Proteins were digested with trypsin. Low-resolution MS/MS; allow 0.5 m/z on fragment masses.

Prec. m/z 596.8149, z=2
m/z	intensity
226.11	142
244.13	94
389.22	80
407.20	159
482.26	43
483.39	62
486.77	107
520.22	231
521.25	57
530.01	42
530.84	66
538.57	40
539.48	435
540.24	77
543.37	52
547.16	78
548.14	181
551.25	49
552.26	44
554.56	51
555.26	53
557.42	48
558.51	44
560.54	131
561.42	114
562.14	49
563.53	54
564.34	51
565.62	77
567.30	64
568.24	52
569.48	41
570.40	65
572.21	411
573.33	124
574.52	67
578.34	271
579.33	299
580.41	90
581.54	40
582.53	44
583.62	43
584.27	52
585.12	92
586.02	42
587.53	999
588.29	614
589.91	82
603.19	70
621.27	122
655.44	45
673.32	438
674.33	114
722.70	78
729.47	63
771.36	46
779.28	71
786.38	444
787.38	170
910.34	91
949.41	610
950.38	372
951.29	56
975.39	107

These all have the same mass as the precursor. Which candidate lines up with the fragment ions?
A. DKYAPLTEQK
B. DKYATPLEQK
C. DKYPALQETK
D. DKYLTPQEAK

D, namely DKYLTPQEAK.

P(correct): 99%
Fragment annotation:
572.21  y5
673.32  y6
786.38  y7
949.41  y8
539.48  y9^2
244.13  b2
407.20  b3
520.22  b4
621.27  b5
975.39  b8
555.26  y5-NH3
226.11  b2-H2O
389.22  b3-H2O
603.19  b5-H2O
587.53  precursor-H2O^2
521.25  b4 13C
573.33  y5 13C
674.33  y6 13C
787.38  y7 13C
950.38  y8 13C